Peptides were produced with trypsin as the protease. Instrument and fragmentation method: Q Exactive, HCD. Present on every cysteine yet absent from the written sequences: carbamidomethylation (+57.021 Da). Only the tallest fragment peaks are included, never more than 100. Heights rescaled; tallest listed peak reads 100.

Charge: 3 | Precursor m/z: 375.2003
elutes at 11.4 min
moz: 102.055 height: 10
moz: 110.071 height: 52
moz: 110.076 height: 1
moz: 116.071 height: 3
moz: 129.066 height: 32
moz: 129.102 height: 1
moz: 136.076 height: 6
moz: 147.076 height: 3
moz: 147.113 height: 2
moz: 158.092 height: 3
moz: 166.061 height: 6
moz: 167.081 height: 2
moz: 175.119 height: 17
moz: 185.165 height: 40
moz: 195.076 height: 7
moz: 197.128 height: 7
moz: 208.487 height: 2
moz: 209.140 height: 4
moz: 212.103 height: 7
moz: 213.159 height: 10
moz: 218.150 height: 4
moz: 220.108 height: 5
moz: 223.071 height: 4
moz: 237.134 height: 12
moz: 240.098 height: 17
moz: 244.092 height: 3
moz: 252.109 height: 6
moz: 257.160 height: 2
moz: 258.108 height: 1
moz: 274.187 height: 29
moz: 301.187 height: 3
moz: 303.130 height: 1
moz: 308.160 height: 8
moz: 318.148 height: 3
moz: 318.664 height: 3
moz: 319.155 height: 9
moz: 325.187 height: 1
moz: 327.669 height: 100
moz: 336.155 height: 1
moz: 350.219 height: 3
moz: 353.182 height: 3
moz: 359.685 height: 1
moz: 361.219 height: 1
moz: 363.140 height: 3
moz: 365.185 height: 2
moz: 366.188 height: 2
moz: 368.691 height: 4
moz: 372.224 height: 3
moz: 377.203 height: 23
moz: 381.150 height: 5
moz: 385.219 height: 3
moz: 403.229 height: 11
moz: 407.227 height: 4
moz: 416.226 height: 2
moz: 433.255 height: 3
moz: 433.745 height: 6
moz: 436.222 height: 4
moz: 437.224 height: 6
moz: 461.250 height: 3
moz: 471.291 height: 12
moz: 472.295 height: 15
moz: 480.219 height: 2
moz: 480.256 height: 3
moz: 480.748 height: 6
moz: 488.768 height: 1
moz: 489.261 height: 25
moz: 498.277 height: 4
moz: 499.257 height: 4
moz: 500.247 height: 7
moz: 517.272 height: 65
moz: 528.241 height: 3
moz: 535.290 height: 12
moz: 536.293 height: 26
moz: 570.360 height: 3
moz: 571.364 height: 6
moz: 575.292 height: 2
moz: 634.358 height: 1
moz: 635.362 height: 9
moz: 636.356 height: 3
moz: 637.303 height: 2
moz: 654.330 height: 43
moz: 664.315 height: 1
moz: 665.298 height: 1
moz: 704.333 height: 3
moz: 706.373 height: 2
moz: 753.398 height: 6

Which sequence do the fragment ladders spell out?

With m/z 375.2003 and charge 3+, the precursor has a neutral mass of 1122.579 Da.

y ions, from the C-terminus, starting at water plus a proton (19.018):
y1 175.119: +156.101 = R
y2 274.187: +99.068 = V
y3 403.229: +129.042 = E
y4 517.272: +114.043 = N
y5 654.330: +137.058 = H
y6 753.398: +99.068 = V
From the final y ion to the full peptide (MH+): 370.19 = a stretch of undetermined residues

Sequence with mass gaps: [370.19 Da]VHNEVR.

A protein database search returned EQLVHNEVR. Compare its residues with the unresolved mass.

370.19 = EQL (calculated 370.185)
The peptide's calculated mass is 1122.578 Da.

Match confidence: 99%
Ions assigned:
102.055 a_1
110.071 imm(H)
158.092 y_1-NH3
175.119 y_1
185.165 int LV-CO
209.140 int VH-CO
213.159 int LV
237.134 int VH
240.098 b_2-H2O
244.092 int NE
252.109 int HN
257.160 y_2-NH3
258.108 b_2
274.187 y_2
318.664 y_5-H2O++
319.155 y_5-NH3++
327.669 y_5++
350.219 int LVH
353.182 b_3-H2O
363.140 int HNE-H2O
368.691 y_6-NH3++
377.203 y_6++
381.150 int HNE
385.219 y_3-H2O
403.229 y_3
433.745 y_7++
480.219 int VHNE
488.768 y_8-H2O++
489.261 y_8-NH3++
499.257 y_4-H2O
500.247 y_4-NH3
517.272 y_4
637.303 y_5-NH3
654.330 y_5
704.333 b_6-NH3
753.398 y_6